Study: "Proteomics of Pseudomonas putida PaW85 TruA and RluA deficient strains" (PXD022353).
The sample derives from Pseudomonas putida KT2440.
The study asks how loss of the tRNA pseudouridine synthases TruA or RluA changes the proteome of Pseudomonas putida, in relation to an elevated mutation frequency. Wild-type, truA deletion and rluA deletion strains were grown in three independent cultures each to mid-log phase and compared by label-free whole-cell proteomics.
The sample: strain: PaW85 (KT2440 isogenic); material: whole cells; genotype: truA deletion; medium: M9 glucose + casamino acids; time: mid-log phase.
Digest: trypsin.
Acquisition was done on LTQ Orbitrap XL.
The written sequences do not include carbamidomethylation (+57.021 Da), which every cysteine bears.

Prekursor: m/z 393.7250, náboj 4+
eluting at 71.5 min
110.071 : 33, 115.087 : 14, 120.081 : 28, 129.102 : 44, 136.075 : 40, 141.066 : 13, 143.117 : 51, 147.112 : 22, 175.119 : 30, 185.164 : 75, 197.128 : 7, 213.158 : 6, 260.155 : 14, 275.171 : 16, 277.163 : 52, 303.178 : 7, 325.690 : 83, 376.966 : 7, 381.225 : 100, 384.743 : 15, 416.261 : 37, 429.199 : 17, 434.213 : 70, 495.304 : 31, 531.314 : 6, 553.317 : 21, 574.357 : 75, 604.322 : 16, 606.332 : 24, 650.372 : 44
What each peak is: {"175.119": "y1", "303.178": "y2", "416.261": "y3", "553.317": "y4", "277.163": "y4 2+", "650.372": "y5", "325.690": "y5 2+", "381.225": "b3-H2O", "606.332": "b5-H2O", "495.304": "internal LRPQ", "110.071": "imm(H)"}
Best match: ELRPQQVAPHLQR, probability 90%
Formula: C68H114N24O19; Error: +1.1 ppm; Bond coverage: 5 of 12; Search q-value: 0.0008; From protein: Amino-acid acetyltransferase (argA, P0A0Z9); Position in protein: 219-231; Order not fixed by the main ion series: E1-A8